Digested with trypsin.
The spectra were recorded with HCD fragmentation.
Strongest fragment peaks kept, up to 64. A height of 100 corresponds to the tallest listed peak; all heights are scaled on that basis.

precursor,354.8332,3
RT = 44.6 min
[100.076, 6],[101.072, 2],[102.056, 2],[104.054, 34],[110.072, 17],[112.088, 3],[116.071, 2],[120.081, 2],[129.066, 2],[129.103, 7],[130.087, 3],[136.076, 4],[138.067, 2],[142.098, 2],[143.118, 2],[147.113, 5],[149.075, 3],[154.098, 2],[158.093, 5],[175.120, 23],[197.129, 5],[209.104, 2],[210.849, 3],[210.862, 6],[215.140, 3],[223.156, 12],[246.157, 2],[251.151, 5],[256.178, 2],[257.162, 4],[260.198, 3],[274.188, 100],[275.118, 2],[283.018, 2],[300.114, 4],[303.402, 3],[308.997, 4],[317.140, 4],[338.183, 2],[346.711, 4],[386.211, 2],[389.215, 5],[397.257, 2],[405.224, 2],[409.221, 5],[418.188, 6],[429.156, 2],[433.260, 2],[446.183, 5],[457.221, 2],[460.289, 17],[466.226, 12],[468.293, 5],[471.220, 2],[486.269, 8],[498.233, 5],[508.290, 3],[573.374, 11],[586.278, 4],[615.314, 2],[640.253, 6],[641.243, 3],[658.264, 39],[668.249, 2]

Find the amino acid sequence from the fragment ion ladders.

The precursor, m/z 354.8332 with charge state 3+, has neutral mass 1061.478 Da.

Starting from water plus a proton (19.018), the y series reads from the C-terminus:
y1 175.120: +156.102 = R
y2 274.188: +99.068 = V
y3 389.215: +115.027 = D
y4 486.269: +97.054 = P
y5 615.314: +129.045 = E
Gap from the last y ion to MH+: 447.17 = a gap (residues unknown)

From these steps alone: [gap 447.17]EPDVR.

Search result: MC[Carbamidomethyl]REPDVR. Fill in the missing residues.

- MC[Carbamidomethyl]R: calculated 447.172, observed 447.17
Whole peptide: calculated 1061.475 Da, measured 1061.478.

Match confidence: 99%
Annotated peaks:
- y1, 175.120
- y2, 274.188
- y3, 389.215
- y4, 486.269
- y5, 615.314
- y6(2+), 386.211
- y7(2+), 466.226
- y1-17, 158.093
- y2-18, 256.178
- y2-17, 257.162
- y7-18(2+), 457.221
- int C[Carbamidomethyl]R, 317.140
- int C[Carbamidomethyl]RE, 446.183
- int REPD, 498.233
- imm E, 102.056
- imm M, 104.054
- imm R-17, 112.088